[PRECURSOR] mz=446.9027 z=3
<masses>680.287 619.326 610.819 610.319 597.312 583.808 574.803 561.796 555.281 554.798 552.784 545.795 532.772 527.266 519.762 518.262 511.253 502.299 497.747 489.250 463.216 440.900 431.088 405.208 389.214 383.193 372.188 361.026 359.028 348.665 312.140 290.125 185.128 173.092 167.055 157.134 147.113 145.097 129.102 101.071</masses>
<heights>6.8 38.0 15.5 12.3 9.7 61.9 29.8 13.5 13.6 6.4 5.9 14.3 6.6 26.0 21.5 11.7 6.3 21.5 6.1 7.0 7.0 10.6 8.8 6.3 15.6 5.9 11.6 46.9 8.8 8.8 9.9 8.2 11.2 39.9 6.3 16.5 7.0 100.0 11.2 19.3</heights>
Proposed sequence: TAIAIDTIINQK plus a calcium ion in place of two protons (+37.947 Da), site not determined (0.90)
Taxon: Synechocystis sp.
Matched peaks: 147.113 [y1], 389.214 [y3], 502.299 [y4], 527.266 [y9++], 583.808 [y10++], 619.326 [y11++], 173.092 [b2], 129.102 [y1-H2O], 372.188 [y3-NH3], 518.262 [y9-H2O++], 574.803 [y10-H2O++], 610.319 [y11-H2O++], 610.819 [y11-NH3++], 145.097 [a2], 440.900 [prec-H2O+++], 157.134 [int. AI-CO], 185.128 [int. AI], 101.071 [imm(Q)]

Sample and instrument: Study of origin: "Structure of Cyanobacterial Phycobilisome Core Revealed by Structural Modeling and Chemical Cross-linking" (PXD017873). The material is from Synechocystis sp. PCC 6803 substr. GT-S. Enzyme: trypsin. Instrument used: Q Exactive HF.